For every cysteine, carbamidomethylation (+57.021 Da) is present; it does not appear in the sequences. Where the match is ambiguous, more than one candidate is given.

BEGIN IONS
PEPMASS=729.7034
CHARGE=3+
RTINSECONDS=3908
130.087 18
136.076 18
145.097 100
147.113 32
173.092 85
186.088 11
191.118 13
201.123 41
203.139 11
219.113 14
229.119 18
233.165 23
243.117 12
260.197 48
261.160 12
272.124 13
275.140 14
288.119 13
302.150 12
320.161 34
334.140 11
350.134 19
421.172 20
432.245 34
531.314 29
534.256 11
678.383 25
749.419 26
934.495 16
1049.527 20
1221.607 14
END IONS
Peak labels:
* 147.113 = y1
* 260.197 = y2
* 432.245 = y4
* 531.314 = y5
* 678.383 = y6
* 749.419 = y7
* 934.495 = y9
* 1049.527 = y10
* 1221.607 = y12
* 173.092 = b2
* 320.161 = b3
* 130.087 = y1-NH3
* 302.150 = b3-H2O
* 145.097 = a2
* 186.088 = internal GQ
* 191.118 = internal AF-CO
* 201.123 = internal IS
* 219.113 = internal AF
* 229.119 = internal DI
* 233.165 = internal FI-CO
* 261.160 = internal FI
* 272.124 = internal VGD
* 288.119 = internal TAD
* 334.140 = internal DFA
* 350.134 = internal SDF
* 421.172 = internal SDFA
Leading candidate: TAFISDFAITADGQAFVGDIK (0.99)
Molecular formula: C100H151N23O32 | Calculated mass: 2186.0895 Da | Precursor mass error: -0.5 ppm | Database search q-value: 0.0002 | Source protein: Inter-alpha-trypsin inhibitor heavy chain H1 (ITIH1, A0A9L0S1S1) | Observed mass: 2186.088 Da | Residues the ladder does not order: T1-A2, I4-I9, T10-A11, G13-Q14, G18-D19

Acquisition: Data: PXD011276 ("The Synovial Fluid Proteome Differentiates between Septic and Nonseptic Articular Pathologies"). Sample species: Equus caballus. Sample details: material: synovial fluid; health: osteochondrosis; extract: ProteoMiner low-abundance protein enrichment, on-bead tryptic digest. Protease: trypsin. What were the spectra measured on? Q Exactive.